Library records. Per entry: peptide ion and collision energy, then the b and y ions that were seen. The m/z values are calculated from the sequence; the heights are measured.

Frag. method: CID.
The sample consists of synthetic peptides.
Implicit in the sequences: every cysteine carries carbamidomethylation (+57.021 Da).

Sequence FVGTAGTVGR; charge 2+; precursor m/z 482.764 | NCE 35
733.3879|1 "b8"
718.3842|100 "y8"
661.3628|5 "y7"
634.3195|1 "b7"
560.3151|21 "y6"
533.2719|1 "b6"
489.2780|24 "y5"
476.2504|6 "b5"
432.2565|4 "y4"
409.2299|2 "y9^2+"
405.2133|9 "b4"
359.6957|3 "y8^2+"
331.2088|3 "y3"
304.1656|6 "b3"
247.1441|31 "b2"
232.1404|4 "y2"

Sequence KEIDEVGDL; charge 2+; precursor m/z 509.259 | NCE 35
886.4153|100 "b8"
771.3883|21 "b7"
760.3723|5 "y7"
714.3668|95 "b6"
647.2883|21 "y6"
615.2985|41 "b5"
532.2613|5 "y5"
486.2558|38 "b4"
443.7113|97 "b8^2+"
403.2187|36 "y4"
386.1978|3 "b7^2+"
371.2289|31 "b3"
357.6871|5 "b6^2+"
304.1503|31 "y3"
258.1448|3 "b2"
247.1288|13 "y2"

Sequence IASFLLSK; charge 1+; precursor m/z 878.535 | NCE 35
765.4505|11 "y7"
732.4291|14 "b7"
694.4134|59 "y6"
645.3970|37 "b6"
607.3813|27 "y5"
532.3130|100 "b5"
460.3130|32 "y4"
419.2289|51 "b4"
347.2289|37 "y3"
272.1605|2 "b3"

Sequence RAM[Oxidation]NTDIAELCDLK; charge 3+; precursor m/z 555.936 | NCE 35
1076.5293|4 "y9"
1018.4622|19 "b9"
961.5023|10 "y8"
889.4196|19 "b8"
848.4182|86 "y7"
818.3825|59 "b7"
777.3811|92 "y6"
760.3476|73 "b13^2+"
705.2985|82 "b6"
703.8056|23 "b12^2+"
648.3385|76 "y5"
646.3135|16 "y11^2+"
590.2715|6 "b5"
589.2921|3 "y10^2+"
566.2768|39 "b10^2+"
538.7682|15 "y9^2+"
535.2545|91 "y4"
509.7347|100 "b9^2+"
489.2238|4 "b4"
481.2548|33 "y8^2+"
445.2134|100 "b8^2+"
424.7128|64 "y7^2+"
409.6949|47 "b7^2+"
389.1942|11 "y6^2+"
375.1809|22 "b3"
353.1529|14 "b6^2+"
324.6729|6 "y5^2+"
295.6394|9 "b5^2+"
260.1969|8 "y2"
228.1455|1 "b2"

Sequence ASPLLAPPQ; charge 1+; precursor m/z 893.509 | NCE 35
747.4399|2 "b8"
735.4399|15 "y7"
650.3872|6 "b7"
553.3344|9 "b6"
525.3031|2 "y5"
482.2973|2 "b5"
412.2191|8 "y4"
341.1819|100 "y3"

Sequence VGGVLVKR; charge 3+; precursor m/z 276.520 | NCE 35
364.7425|100 "y7^2+"
336.2318|12 "y6^2+"
258.1868|1 "y4^2+"
157.0972|2 "b2"

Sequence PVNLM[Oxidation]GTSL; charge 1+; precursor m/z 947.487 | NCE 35
850.4339|4 "y8"
816.3920|95 "b8"
751.3655|48 "y7"
729.3600|100 "b7"
637.3225|40 "y6"
628.3123|27 "b6"
571.2908|100 "b5"
524.2385|38 "y5"
424.2554|42 "b4"
377.2031|1 "y4"
311.1714|32 "b3"

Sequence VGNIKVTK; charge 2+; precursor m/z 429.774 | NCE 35
759.4723|20 "y7"
712.4352|21 "b7"
702.4509|20 "y6"
611.3875|11 "b6"
588.4079|19 "y5"
512.3191|5 "b5"
475.3239|28 "y4"
384.2242|11 "b4"
380.2398|100 "y7^2+"
356.7213|18 "b7^2+"
351.7291|44 "y6^2+"
347.2289|15 "y3"
271.1401|13 "b3"
248.1605|9 "y2"
157.0972|7 "b2"
147.1128|13 "y1"

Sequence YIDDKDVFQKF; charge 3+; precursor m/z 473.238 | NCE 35
849.3989|2 "b7"
783.4036|1 "y6"
750.3304|1 "b6"
635.3035|3 "b5"
627.8219|23 "y10^2+"
626.8140|16 "b10^2+"
571.2798|100 "y9^2+"
569.3082|8 "y4"
562.7666|7 "b9^2+"
513.7664|8 "y8^2+"
498.7373|2 "b8^2+"
456.2529|6 "y7^2+"
425.2031|3 "b7^2+"
422.2398|3 "y3"
392.1816|2 "b3"
375.6689|2 "b6^2+"
334.6920|3 "y5^2+"
294.1812|2 "y2"
285.1577|5 "y4^2+"
277.1547|15 "b2"
166.0863|10 "y1"

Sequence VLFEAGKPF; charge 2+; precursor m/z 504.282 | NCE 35
908.4876|3 "y8"
842.4771|31 "b8"
795.4036|100 "y7"
745.4243|34 "b7"
648.3351|27 "y6"
617.3293|11 "b6"
560.3079|24 "b5"
519.2925|29 "y5"
489.2708|22 "b4"
454.7475|10 "y8^2+"
448.2554|34 "y4"
421.7422|26 "b8^2+"
398.2054|42 "y7^2+"
391.2340|8 "y3"
373.2158|2 "b7^2+"
360.2282|12 "b3"
324.6712|2 "y6^2+"
263.1390|34 "y2"
213.1598|27 "b2"
166.0863|17 "y1"

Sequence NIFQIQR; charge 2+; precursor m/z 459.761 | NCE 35
744.4039|3 "b6"
691.3886|100 "y5"
616.3453|4 "b5"
544.3202|11 "y4"
503.2613|3 "b4"
416.2616|6 "y3"
402.7400|3 "y6^2+"
375.2027|7 "b3"
346.1979|3 "y5^2+"
303.1775|5 "y2"
228.1343|26 "b2"
175.1190|4 "y1"

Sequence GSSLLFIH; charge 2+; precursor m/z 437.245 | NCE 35
729.4294|28 "y6"
718.4134|14 "b7"
642.3973|18 "y5"
605.3293|16 "b6"
529.3133|79 "y4"
458.2609|65 "b5"
416.2292|100 "y3"
408.7343|18 "y7^2+"
365.2183|21 "y6^2+"
345.1768|28 "b4"
321.7023|9 "y5^2+"
269.1608|12 "y2"
232.0928|5 "b3"
156.0768|70 "y1"
145.0608|9 "b2"